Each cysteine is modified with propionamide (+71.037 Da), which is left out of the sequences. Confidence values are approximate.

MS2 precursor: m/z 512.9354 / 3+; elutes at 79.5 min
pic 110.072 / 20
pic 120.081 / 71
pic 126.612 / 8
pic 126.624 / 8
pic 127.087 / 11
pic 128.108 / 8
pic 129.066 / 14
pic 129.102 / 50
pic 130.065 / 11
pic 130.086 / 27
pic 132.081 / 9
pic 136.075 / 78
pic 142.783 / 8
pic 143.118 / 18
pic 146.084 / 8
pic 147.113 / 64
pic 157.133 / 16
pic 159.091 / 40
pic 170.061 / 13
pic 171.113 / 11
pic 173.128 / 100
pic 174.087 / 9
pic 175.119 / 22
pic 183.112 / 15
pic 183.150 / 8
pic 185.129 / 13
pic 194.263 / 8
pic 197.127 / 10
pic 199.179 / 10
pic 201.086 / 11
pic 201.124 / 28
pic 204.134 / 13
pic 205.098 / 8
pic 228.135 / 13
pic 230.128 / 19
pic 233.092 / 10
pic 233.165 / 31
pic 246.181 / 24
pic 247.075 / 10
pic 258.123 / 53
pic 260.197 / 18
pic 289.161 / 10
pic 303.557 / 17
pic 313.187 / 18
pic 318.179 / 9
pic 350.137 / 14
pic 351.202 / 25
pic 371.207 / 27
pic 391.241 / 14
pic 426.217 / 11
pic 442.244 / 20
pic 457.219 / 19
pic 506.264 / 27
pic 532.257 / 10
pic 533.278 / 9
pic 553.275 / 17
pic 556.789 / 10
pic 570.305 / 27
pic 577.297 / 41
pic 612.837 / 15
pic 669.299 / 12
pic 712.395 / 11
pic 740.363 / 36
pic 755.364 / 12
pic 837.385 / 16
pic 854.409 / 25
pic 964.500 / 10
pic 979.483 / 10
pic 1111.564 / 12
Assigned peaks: 147.113 -> y1 +K, 260.197 -> y2 +L, 391.241 -> y3 +M, 506.264 -> y4 +D, 577.297 -> y5 +A, 740.363 -> y6 +Y, 854.409 -> y7 +N, 258.123 -> b2 +WA, 371.207 -> b3 +I, 442.244 -> b4 +A, 570.305 -> b5 +Q, 129.102 -> y1-H2O, 130.086 -> y1-NH3, 837.385 -> y7-NH3, 553.275 -> b5-NH3, 230.128 -> a2, 313.187 -> internal IAQ, 350.137 -> internal YAD, 136.075 -> immonium Y, 159.091 -> immonium W
Proposed peptides:
  WAIAQLNYADMLK, 0.99
Formula: C71H109N17O19S | Calculated monoisotopic mass: 1535.7806 Da | Error: +2.4 ppm | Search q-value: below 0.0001 | Protein match: Cytoplasmic dynein 1 heavy chain 1 (DYNC1H1, E1BDX8) | Location: 3420-3432 | Residues the ladder does not order: W1-A2

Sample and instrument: The sample analysed here came from Bos taurus. The study asks why Holstein dairy cows with high milk urea concentrations have lower renal clearance of urea, uric acid and creatinine. It compares renal clearance and the kidney cortex and medulla proteome of 9 high-milk-urea cows with 9 low-milk-urea cows kept on the same diet. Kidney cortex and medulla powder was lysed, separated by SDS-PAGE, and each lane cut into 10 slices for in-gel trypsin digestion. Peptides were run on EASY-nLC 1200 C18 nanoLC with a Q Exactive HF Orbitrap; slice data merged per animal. Sample conditions: strain: German Holstein; material: kidney cortex and medulla; medium: total mixed ration, 15% crude protein. Proteins were digested with trypsin. Which instrument? Q Exactive HF.